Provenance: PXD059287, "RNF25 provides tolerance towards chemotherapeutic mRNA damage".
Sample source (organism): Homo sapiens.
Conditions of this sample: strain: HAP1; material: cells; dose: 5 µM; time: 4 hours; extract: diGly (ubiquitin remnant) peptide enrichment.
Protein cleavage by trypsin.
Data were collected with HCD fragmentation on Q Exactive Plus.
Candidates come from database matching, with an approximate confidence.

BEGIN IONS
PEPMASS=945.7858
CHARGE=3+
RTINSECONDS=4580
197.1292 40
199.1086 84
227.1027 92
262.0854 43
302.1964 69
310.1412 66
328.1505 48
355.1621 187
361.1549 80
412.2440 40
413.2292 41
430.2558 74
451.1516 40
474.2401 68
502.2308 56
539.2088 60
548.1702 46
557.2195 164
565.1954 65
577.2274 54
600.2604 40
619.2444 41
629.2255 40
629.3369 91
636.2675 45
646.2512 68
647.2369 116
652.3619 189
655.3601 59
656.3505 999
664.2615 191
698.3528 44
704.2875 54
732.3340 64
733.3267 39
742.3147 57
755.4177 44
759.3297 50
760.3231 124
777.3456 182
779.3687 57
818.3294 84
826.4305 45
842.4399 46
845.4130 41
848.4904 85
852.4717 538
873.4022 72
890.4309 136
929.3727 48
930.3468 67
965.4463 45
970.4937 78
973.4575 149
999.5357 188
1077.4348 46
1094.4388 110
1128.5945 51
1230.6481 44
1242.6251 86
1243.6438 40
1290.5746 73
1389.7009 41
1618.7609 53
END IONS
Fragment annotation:
  302.1964 y2
  430.2558 y3
  656.3505 y5
  755.4177 y6
  852.4717 y7
  999.5357 y8
  1128.5945 y9
  1242.6251 y10
  1389.7009 y11
  1618.7609 y14
  973.4575 y17^2+
  451.1516 b4
  565.1954 b5
  664.2615 b6
  777.3456 b7
  890.4309 b8
  412.2440 y3-H2O
  413.2292 y3-NH3
  548.1702 b5-NH3
  600.2604 b6-CH4SO
  646.2512 b6-H2O
  647.2369 b6-NH3
  759.3297 b7-H2O
  760.3231 b7-NH3
  826.4305 b8-CH4SO
  873.4022 b8-NH3
  636.2675 a6
  197.1292 int(PV)
  199.1086 int(PT)
  227.1027 int(PE)
  262.0854 int(M(ox)N)
  310.1412 int(PTE-H2O)
  328.1505 int(PTE)
  355.1621 int(PEQ)
  361.1549 int(M(ox)NV)
  474.2401 int(M(ox)NVL)
  502.2308 int(PEQF)
  557.2195 int(PTEGGD)
  698.3528 int(PVPEQF)
Best match: SSEM(ox)NVLIPTEGGDFNEFPVPEQFK(+8) (prob. 99%)
Modified residues: oxidation on M4 and a heavy SILAC label on K25 | Elemental formula: C120[13C]6H187N27[15N]2O43S | Calculated mass: 2834.3200 Da | Intensity explained: 74% | Cleavages seen: 15 of 24 | Residues the ladder does not order: S1-M4, P9-E11, G12-D14, P21-E22, F24-K25